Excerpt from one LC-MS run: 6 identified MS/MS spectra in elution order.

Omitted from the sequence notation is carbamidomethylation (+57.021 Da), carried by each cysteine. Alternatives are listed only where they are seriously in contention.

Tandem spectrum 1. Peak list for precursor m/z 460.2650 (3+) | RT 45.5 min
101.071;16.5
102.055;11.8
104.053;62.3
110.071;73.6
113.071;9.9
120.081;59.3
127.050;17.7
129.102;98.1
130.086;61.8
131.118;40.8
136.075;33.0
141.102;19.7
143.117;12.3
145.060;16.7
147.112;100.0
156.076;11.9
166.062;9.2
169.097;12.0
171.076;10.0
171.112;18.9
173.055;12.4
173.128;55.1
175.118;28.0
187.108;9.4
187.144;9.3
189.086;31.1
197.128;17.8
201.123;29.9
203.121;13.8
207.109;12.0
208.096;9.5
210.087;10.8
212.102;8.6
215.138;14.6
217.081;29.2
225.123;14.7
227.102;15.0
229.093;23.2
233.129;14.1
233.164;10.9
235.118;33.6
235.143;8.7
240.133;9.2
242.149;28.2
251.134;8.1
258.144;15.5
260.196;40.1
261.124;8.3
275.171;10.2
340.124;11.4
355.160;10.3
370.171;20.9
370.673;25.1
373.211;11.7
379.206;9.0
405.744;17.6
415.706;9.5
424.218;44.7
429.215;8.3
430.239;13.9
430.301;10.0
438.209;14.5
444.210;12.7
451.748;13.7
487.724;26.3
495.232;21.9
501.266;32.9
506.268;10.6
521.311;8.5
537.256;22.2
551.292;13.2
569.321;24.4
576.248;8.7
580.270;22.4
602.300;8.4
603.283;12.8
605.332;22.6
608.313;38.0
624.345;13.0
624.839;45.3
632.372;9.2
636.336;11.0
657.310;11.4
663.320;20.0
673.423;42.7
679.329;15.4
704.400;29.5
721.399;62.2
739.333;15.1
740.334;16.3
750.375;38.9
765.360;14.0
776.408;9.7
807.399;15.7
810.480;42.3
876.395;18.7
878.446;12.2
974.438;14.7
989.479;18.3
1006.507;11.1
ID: LQNNVHGSVGIIK - 0.99
Ions assigned:
m/z 101.071: imm(Q)
m/z 110.071: imm(H)
m/z 129.102: y1-H2O
m/z 130.086: y1-NH3
m/z 147.112: y1
m/z 187.144: y3(2+)
m/z 225.123: b2-NH3
m/z 242.149: b2
m/z 260.196: y2
m/z 405.744: y8(2+)
m/z 430.301: y4
m/z 551.292: b5-H2O
m/z 569.321: y11(2+)
m/z 624.345: y12-H2O(2+)
m/z 624.839: y12-NH3(2+)
m/z 673.423: y7
m/z 810.480: y8
m/z 989.479: b10-NH3
m/z 1006.507: b10

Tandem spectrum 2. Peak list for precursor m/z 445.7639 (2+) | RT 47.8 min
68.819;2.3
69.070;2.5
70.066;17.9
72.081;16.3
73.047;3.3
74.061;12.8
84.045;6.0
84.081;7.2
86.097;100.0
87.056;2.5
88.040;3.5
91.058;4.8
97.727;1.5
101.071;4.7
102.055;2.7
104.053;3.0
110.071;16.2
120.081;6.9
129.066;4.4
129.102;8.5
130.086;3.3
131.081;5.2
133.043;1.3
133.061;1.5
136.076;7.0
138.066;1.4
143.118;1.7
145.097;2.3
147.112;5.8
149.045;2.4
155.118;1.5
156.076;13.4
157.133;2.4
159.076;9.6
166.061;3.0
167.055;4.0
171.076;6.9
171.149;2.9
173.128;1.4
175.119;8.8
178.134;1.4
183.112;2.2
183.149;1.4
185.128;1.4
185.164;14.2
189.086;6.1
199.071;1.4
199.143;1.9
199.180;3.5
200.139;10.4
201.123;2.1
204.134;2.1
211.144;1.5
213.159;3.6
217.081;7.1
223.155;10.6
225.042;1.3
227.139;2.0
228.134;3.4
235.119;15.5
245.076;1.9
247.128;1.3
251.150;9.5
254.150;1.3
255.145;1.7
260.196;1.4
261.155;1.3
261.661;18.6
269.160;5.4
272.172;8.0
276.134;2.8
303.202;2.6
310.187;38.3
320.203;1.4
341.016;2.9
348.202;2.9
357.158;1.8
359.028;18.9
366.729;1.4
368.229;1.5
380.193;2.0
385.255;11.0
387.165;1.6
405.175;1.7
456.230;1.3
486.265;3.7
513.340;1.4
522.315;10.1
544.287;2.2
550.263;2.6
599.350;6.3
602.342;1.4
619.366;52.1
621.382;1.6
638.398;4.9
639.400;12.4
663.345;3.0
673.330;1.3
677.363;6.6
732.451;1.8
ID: SAIPHLPR - 0.99
Ions assigned:
m/z 70.066: imm(P)
m/z 86.097: imm(L/I)
m/z 110.071: imm(H)
m/z 131.081: a2
m/z 157.133: internal-AI-CO
m/z 159.076: b2
m/z 175.119: y1
m/z 183.149: internal-IP-CO
m/z 185.128: internal-AI
m/z 211.144: internal-IP
m/z 223.155: internal-HL-CO
m/z 235.119: internal-PH
m/z 251.150: internal-HL
m/z 254.150: b3-H2O
m/z 255.145: y2-NH3
m/z 261.661: y4(2+)
m/z 272.172: y2
m/z 348.202: internal-IPH
m/z 366.729: y6(2+)
m/z 368.229: y3-NH3
m/z 385.255: y3
m/z 522.315: y4
m/z 602.342: y5-NH3
m/z 732.451: y6

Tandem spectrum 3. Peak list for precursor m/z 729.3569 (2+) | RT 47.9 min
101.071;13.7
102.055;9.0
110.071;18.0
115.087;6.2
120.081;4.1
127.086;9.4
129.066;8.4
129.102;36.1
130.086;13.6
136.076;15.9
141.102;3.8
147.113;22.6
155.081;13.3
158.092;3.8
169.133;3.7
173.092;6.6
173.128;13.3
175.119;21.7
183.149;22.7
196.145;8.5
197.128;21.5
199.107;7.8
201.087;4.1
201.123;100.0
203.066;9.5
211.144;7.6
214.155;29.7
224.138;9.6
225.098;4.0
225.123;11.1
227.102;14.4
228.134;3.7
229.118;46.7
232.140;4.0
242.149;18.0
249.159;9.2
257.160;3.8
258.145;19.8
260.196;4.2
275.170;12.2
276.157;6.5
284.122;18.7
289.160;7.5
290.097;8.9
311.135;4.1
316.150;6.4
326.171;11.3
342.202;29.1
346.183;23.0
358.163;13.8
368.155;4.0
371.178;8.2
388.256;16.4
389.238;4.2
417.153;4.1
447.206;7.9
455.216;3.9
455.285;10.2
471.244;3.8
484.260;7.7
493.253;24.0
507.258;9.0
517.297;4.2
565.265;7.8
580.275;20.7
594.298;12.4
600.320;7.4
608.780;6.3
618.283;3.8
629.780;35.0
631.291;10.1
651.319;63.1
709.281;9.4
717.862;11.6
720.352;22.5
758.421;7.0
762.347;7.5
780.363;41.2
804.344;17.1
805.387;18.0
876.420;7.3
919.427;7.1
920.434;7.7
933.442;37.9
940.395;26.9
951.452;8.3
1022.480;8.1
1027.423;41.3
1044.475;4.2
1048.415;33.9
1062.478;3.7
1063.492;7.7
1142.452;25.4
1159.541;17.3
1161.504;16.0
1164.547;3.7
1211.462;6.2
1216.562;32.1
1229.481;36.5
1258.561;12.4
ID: QLGPEGACQQLEK - 0.99
Ions assigned:
m/z 101.071: a1
m/z 102.055: imm(E)
m/z 129.102: y1-H2O
m/z 130.086: y1-NH3
m/z 147.113: y1
m/z 214.155: a2
m/z 224.138: b2-H2O
m/z 225.123: b2-NH3
m/z 242.149: b2
m/z 258.145: y2-H2O
m/z 276.157: y2
m/z 284.122: internal-GPE
m/z 389.238: y3
m/z 417.153: internal-CQQ
m/z 507.258: b5-H2O
m/z 517.297: y4
m/z 565.265: b6-NH3
m/z 580.275: y10(2+)
m/z 608.780: y11(2+)
m/z 720.352: precursor-H2O(2+)
m/z 805.387: y6
m/z 876.420: y7
m/z 933.442: y8
m/z 1044.475: y9-H2O
m/z 1062.478: y9
m/z 1159.541: y10
m/z 1164.547: b11-H2O
m/z 1216.562: y11
Probable second peptide in the scan: DLSDSCEGTFGGGR, charge 2, m/z 729.30; its peaks: y1 175.119, b2 229.118, y2 232.140, y3 289.160, b3 316.150, y4 346.183, y5 493.253, y6 594.298, y7 651.319, y8 780.363, y9 940.395, y10 1027.423, y11 1142.452, y12 1229.481

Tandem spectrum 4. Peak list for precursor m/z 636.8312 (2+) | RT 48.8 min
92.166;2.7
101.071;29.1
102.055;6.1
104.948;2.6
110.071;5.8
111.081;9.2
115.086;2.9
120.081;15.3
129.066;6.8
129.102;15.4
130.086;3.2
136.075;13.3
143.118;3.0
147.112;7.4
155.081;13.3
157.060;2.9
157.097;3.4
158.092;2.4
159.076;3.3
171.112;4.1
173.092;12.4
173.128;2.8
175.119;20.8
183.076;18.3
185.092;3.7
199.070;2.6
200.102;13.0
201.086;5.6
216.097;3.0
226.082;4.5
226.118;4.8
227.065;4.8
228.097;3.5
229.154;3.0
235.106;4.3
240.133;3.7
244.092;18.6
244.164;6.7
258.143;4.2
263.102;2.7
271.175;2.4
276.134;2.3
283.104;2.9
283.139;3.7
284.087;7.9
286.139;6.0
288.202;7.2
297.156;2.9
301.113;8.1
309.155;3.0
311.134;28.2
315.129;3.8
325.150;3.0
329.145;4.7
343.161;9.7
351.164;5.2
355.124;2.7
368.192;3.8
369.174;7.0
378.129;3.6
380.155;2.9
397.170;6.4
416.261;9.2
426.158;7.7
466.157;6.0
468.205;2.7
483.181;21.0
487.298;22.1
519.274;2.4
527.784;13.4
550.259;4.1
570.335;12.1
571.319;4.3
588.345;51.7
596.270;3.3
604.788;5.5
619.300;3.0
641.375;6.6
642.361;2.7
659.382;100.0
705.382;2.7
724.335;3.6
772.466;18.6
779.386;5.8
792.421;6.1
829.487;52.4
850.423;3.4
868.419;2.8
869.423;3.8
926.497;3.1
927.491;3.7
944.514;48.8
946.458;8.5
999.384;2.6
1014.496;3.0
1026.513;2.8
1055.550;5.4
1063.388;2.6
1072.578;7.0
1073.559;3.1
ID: EAQDGLATAQLR - 0.99
Ions assigned:
m/z 101.071: imm(Q)
m/z 102.055: a1
m/z 143.118: internal-GL-CO
m/z 158.092: y1-NH3
m/z 171.112: internal-GL
m/z 173.092: a2
m/z 175.119: y1
m/z 183.076: b2-H2O
m/z 200.102: internal-AQ
m/z 201.086: b2
m/z 216.097: internal-QD-CO
m/z 244.092: internal-QD
m/z 271.175: y2-NH3
m/z 286.139: internal-DGL
m/z 288.202: y2
m/z 301.113: internal-QDG
m/z 311.134: b3-H2O
m/z 315.129: internal-AQD
m/z 329.145: b3
m/z 416.261: y3
m/z 426.158: b4-H2O
m/z 483.181: b5-H2O
m/z 487.298: y4
m/z 527.784: y10-H2O(2+)
m/z 570.335: y5-H2O
m/z 571.319: y5-NH3
m/z 588.345: y5
m/z 596.270: b6-H2O
m/z 641.375: y6-H2O
m/z 642.361: y6-NH3
m/z 659.382: y6
m/z 772.466: y7
m/z 829.487: y8
m/z 926.497: y9-H2O
m/z 927.491: y9-NH3
m/z 944.514: y9
m/z 1055.550: y10-NH3
m/z 1072.578: y10

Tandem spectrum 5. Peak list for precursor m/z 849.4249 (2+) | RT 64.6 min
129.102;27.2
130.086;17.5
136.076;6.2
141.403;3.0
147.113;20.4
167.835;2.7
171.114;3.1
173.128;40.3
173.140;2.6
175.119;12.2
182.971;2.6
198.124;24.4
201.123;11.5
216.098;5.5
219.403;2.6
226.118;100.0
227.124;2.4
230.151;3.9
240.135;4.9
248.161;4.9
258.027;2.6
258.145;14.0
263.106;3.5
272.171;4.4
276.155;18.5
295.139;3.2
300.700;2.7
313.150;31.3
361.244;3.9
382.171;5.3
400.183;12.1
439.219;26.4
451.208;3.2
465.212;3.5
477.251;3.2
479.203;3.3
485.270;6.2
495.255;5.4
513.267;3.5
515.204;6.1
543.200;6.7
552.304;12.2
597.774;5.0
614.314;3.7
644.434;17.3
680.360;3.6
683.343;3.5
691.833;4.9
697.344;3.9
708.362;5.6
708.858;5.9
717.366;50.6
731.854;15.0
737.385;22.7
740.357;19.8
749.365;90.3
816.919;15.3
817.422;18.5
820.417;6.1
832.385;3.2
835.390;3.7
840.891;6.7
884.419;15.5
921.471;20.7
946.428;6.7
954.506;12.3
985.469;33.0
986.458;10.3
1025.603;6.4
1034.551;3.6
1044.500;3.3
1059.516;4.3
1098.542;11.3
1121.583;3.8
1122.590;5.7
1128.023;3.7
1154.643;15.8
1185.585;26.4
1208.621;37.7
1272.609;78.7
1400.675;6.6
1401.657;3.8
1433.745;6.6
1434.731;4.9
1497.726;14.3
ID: TVPQSSLTM(ox)GQLYEK - 0.99
Ions assigned:
m/z 129.102: y1-H2O
m/z 130.086: y1-NH3
m/z 136.076: imm(Y)
m/z 147.113: y1
m/z 173.128: a2
m/z 198.124: internal-PQ-CO
m/z 201.123: b2
m/z 216.098: internal-QS
m/z 226.118: internal-PQ
m/z 258.145: y2-H2O
m/z 276.155: y2
m/z 295.139: internal-PQS-H2O
m/z 313.150: internal-PQS
m/z 400.183: internal-PQSS
m/z 439.219: y3
m/z 485.270: a5
m/z 495.255: b5-H2O
m/z 513.267: b5
m/z 552.304: y4
m/z 614.314: internal-PQSSLT
m/z 680.360: y5
m/z 691.833: y12-H2O(2+)
m/z 717.366: y13-CH4SO(2+)
m/z 737.385: y6
m/z 740.357: y13-H2O(2+)
m/z 749.365: y13(2+)
m/z 817.422: precursor-CH4SO(2+)
m/z 820.417: y7-CH4SO
m/z 884.419: y7
m/z 921.471: y8-CH4SO
m/z 985.469: y8
m/z 1034.551: y9-CH4SO
m/z 1098.542: y9
m/z 1121.583: y10-CH4SO
m/z 1185.585: y10
m/z 1208.621: y11-CH4SO
m/z 1272.609: y11
m/z 1400.675: y12
m/z 1497.726: y13

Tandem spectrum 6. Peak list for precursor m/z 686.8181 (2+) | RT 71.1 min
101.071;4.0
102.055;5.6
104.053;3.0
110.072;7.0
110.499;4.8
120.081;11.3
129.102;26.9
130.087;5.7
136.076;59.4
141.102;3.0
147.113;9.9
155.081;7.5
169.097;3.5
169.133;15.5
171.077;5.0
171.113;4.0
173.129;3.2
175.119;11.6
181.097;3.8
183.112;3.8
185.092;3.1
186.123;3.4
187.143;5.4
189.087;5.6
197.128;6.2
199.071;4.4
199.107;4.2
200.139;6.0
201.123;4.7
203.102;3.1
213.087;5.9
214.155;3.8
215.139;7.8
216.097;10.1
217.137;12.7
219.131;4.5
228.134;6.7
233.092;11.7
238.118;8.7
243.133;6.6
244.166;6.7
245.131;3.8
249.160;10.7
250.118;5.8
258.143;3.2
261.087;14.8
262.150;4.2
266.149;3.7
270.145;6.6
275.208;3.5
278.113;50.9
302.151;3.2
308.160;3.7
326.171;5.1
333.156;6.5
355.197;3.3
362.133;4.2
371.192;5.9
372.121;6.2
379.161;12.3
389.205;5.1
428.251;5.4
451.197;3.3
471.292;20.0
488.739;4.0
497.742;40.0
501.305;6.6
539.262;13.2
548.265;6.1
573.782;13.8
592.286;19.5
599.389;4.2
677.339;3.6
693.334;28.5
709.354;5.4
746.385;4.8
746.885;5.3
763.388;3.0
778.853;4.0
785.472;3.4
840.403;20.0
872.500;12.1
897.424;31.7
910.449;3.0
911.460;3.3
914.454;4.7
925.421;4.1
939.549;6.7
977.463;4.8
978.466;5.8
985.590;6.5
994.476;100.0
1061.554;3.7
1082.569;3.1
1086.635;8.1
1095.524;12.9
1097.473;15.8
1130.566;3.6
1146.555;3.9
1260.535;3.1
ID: YNTPGFTGCLSR - 0.99
Ions assigned:
m/z 120.081: imm(F)
m/z 136.076: imm(Y)
m/z 155.081: internal-PG
m/z 171.113: internal-TP-CO
m/z 173.129: internal-LS-CO
m/z 175.119: y1
m/z 181.097: internal-TP-H2O
m/z 183.112: internal-LS-H2O
m/z 199.107: internal-TP
m/z 201.123: internal-LS
m/z 216.097: internal-NT
m/z 250.118: a2
m/z 261.087: b2-NH3
m/z 262.150: y2
m/z 278.113: b2
m/z 302.151: internal-PGF
m/z 362.133: b3-NH3
m/z 379.161: b3
m/z 488.739: y9-H2O(2+)
m/z 497.742: y9(2+)
m/z 539.262: y10-H2O(2+)
m/z 548.265: y10(2+)
m/z 592.286: y5
m/z 693.334: y6
m/z 840.403: y7
m/z 897.424: y8
m/z 994.476: y9
m/z 1095.524: y10
Probable second peptide in the scan: LYGDTDYLEER, charge 2, m/z 687.31; its peaks: y5 709.354, y7 925.421, y9 1097.473, y10 1260.535

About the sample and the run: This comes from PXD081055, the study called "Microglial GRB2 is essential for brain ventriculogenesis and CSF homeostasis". The sample is from Mus musculus. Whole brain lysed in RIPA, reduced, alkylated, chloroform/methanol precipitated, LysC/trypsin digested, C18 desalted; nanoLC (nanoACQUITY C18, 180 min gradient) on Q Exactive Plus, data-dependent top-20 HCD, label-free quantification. Recorded for this sample: material: whole brain; genotype: microglia-specific Grb2 knockout (Cx3cr1-Cre Grb2 fl/fl); health: hydrocephalus. Digestion was done with trypsin. The spectra come from Q Exactive Plus, and fragmentation was by HCD.